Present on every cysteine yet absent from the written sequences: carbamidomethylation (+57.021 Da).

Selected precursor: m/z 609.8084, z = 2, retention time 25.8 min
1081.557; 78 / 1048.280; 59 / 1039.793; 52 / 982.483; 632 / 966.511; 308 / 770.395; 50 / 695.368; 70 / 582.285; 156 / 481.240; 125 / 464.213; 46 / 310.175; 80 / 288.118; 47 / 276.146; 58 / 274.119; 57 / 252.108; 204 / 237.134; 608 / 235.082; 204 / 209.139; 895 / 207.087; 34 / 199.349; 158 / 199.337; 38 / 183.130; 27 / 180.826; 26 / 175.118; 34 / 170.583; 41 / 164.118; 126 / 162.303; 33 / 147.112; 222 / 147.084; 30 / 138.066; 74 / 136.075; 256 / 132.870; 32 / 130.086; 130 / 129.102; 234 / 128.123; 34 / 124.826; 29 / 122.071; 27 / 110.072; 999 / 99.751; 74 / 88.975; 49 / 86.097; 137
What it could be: {"HVTGEITGNYK": "99%"}
Modifications: none
Bonds covered: 7 of 10
From protein: Titin (A0A5K4F423)
Protein positions: 2732-2742
Organism: Schistosoma mansoni
Measured neutral mass: 1217.602 Da
Stretches of unproven order: T3-E5, G8-N9
Ions assigned:
- 110.072: immonium H
- 209.139: a2
- 982.483: y9
- 237.134: b2
- 136.075: immonium Y
- 129.102: y1-H2O
- 147.112: y1
- 582.285: y5
- 86.097: immonium L/I
- 130.086: y1-NH3
- 481.240: y4
- 310.175: y2
- 1081.557: y10
- 695.368: y6
- 288.118: internal-TGE
- 464.213: y4-NH3

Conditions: The sample material stems from Schistosoma mansoni. Dissected worm fragments were sonicated, denatured with RapiGest, reduced, alkylated and trypsin-digested; 700 ng of peptides per run were separated over a 90 min gradient on a Q Exactive HF in positive mode with Top16 DDA. Protease used: trypsin. Data acquired on Q Exactive HF.